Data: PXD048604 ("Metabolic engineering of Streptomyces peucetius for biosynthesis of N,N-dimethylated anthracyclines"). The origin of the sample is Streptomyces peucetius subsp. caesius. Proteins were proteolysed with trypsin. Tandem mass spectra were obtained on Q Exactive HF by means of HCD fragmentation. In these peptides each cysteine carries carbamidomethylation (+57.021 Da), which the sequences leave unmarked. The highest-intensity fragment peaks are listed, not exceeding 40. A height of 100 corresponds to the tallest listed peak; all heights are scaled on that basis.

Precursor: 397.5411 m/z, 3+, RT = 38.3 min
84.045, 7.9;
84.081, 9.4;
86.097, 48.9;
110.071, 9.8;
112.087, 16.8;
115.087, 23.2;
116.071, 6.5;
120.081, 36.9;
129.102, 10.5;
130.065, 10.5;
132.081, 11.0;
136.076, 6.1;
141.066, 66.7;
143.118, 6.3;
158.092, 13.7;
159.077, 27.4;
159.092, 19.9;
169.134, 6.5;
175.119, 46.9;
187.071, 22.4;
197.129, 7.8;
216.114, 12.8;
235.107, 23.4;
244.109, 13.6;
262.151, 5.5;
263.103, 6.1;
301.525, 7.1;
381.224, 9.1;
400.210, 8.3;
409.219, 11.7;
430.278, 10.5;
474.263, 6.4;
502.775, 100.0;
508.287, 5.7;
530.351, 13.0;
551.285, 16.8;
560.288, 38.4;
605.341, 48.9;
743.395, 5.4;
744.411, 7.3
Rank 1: ADGWRPVFSR (0.99)
Elemental formula: C54H79N17O14
Calculated mass: 1189.5992 Da
Observed mass: 1189.601 Da
Residues the ladder does not order: none
Peak assignments: 175.12: y1 | 262.15: y2 | 409.22: y3 | 508.29: y4 | 605.34: y5 | 381.22: y6^2 | 474.26: y7^2 | 502.78: y8^2 | 560.29: y9^2 | 187.07: b2 | 158.09: y1-NH3 | 744.41: y6-NH3 | 551.29: y9-H2O^2 | 159.08: a2 | 169.13: internal PV-CO | 197.13: internal PV | 216.11: internal GW-CO | 235.11: internal FS | 244.11: internal GW | 400.21: internal GWR | 112.09: imm R-NH3 | 120.08: imm F | 159.09: imm W